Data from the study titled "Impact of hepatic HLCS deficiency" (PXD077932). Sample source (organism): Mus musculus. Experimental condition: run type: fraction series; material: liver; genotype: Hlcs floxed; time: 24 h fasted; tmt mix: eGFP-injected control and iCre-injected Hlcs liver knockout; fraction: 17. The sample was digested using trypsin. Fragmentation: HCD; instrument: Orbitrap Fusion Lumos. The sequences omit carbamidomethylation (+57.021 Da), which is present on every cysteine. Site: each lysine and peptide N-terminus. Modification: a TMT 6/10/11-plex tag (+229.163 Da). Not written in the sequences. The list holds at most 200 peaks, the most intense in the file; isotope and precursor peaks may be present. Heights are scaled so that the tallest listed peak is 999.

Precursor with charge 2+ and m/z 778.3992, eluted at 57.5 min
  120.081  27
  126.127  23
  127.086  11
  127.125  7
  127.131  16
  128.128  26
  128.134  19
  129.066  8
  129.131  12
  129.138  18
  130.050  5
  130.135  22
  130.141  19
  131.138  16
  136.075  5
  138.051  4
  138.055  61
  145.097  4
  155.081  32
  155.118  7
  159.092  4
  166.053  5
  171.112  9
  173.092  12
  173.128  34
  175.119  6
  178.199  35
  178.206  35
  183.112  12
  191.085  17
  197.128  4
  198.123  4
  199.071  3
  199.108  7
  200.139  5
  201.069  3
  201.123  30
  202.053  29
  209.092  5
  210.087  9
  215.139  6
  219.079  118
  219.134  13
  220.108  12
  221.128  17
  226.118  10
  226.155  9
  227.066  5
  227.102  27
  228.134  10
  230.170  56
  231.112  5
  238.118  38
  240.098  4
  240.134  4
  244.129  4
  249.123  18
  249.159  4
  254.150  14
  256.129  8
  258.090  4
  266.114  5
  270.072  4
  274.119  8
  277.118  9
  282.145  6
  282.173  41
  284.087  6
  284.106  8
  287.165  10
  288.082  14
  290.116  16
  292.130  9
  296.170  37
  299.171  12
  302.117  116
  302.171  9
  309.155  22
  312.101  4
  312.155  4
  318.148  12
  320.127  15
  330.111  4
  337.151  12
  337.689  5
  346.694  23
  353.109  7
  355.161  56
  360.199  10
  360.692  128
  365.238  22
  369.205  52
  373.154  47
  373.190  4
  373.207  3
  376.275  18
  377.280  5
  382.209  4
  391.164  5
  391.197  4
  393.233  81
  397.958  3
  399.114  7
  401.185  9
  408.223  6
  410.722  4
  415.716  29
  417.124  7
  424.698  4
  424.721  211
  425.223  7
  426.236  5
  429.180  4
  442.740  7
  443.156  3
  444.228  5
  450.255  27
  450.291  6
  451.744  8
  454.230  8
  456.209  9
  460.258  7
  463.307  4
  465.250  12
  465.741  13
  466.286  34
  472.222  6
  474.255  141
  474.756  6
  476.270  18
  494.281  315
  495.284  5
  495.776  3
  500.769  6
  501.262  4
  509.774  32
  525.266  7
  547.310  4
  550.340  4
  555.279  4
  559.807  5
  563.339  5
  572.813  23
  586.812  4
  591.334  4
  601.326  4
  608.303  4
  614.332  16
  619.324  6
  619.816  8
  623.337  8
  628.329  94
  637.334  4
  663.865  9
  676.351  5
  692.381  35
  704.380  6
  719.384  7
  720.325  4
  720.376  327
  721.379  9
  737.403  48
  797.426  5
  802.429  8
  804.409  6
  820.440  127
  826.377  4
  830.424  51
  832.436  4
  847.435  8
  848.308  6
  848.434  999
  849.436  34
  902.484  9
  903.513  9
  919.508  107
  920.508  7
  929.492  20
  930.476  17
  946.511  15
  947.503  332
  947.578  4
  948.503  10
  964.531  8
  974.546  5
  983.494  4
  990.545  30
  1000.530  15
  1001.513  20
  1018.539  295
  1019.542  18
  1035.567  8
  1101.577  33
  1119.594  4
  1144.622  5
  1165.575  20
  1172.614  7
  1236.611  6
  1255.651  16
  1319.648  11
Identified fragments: b_5 (848.434), b_6 (947.503), b_4 (720.376), b_2 (494.281), b_7 (1018.539), y_5-64 (474.255), a_5 (820.440), int. AM[Oxidation] (219.079), int. M[Oxidation]AT-18 (302.117), a_6 (919.508), b_1 (393.233), int. PEQ (355.161), tag ion (230.170), b_5-18 (830.424), a_4 (692.381), a_2 (466.286), b_5+i (849.436), b_8-64 (1101.577), int. AT-18 (155.081), y_2-18 (201.123), a_7 (990.545), int. PE (227.102), tag reporter (128.128), tag reporter (126.127), a_1 (365.238), tag reporter (130.135), b_6-18 (929.492), b_8 (1165.575), b_7-17 (1001.513), tag reporter (128.134), tag reporter (130.141), b_7+i (1019.542), b_2-18 (476.270), tag reporter (129.138), int. AM[Oxidation]-28 (191.085), b_6-17 (930.476), int. AM[Oxidation]A (290.116), tag reporter (131.138), tag reporter (127.131), b_7-18 (1000.530), int. M[Oxidation]AT (320.127), y_2 (219.134), tag reporter (129.131), int. AT (173.092), int. VAM[Oxidation] (318.148), int. QVA (299.171), int. PEQ-18 (337.151), b_10-18 (1319.648), int. QV (228.134), b_6+i (948.503), b_4+i (721.379), int. TPEQ (456.209), y_3-18 (302.171), int. VA (171.112), int. PEQV (454.230), int. TP (199.108), b_9-64 (1172.614), tag reporter (127.125), int. PEQVA (525.266), a_6+i (920.508), b_9 (1236.611), Y immonium (136.075), b_2+i (495.284), int. QV-28 (200.139), a_3 (563.339), int. AM[Oxidation]AT (391.164), int. PE-18 (209.092), b_3 (591.334), int. AT-28 (145.097), y_4-18 (373.207)
Peptide call: YTPEQVAM[Oxidation]ATVT 99%
Modifications: oxidation on M8 | Monoisotopic mass: 1554.7803 Da | Mass error: +2.3 ppm | Matched intensity: 69% | Bonds covered: 10 of 11 | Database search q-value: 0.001 | Protein: Fructose-bisphosphate aldolase B (Aldob, Q91Y97) | Location: 244-255 | Protein's organism: Mus musculus | Cleavage: one end was not made by the enzyme